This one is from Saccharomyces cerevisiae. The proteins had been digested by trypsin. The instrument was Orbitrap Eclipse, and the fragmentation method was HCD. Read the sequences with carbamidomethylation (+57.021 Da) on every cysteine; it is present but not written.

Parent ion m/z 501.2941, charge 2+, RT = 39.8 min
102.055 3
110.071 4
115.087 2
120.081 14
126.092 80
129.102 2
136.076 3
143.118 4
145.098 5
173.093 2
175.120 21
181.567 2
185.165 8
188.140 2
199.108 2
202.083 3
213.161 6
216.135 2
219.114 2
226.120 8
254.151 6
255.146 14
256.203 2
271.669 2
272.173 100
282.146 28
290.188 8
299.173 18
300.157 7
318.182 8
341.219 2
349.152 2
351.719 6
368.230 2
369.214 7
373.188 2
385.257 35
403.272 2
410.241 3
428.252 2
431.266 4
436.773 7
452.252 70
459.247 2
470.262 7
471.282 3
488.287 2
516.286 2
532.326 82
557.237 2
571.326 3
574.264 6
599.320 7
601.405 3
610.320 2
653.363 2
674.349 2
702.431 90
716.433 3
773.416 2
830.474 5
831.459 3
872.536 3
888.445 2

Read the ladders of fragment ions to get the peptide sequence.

Charge 2+ and m/z 501.2941 put the neutral mass of the precursor at 1000.574 Da.

y ladder, starting at 19.018 for water plus a proton, read from the C-terminus:
y1 175.120: +156.102 = R
y2 272.173: +97.053 = P
y3 385.257: +113.084 = L/I
y4 532.326: +147.069 = F
y 702.431: +170.105 = a gap that could be A + V, or G + L/I
y 872.536: +170.105 = a gap that could be A + V, or G + L/I
What remains between the final y ion and the whole peptide (MH+)? 129.04 = E

From the N-terminus, the b series, with one proton (1.007) as its origin:
b2 300.157: +299.150 = a gap that could be L/I + W
b 470.262: +170.105 = a gap that could be A + V, or G + L/I

Together the steps give E[170.105][170.105]FLPR, with each open stretch written as its mass. L is written for L/I.

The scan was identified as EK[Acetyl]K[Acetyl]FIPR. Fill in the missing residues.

K[Acetyl] accounts for the 170.105 gap (calc. 170.106).
K[Acetyl] accounts for the 170.105 gap (calc. 170.106).
The peptide's calculated mass is 1000.571 Da.

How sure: fairly confident, 90%
Marked peaks: 272.173 -> y2, 702.431 -> y5, 532.326 -> y4, 126.092 -> immonium K(ac)-17, 452.252 -> b3-18, 385.257 -> y3, 282.146 -> b2-18, 175.120 -> y1, 255.146 -> y2-17, 120.081 -> immonium F, 290.188 -> K[Acetyl]F-28 internal, 318.182 -> K[Acetyl]F internal, 470.262 -> b3, 436.773 -> y6^2, 300.157 -> b2, 599.320 -> b4-18, 351.719 -> y5^2, 143.118 -> immonium K(ac), 431.266 -> K[Acetyl]FI internal, 102.055 -> a1, 872.536 -> y6, 488.287 -> K[Acetyl]K[Acetyl]F internal, 341.219 -> K[Acetyl]K[Acetyl] internal, 368.230 -> y3-17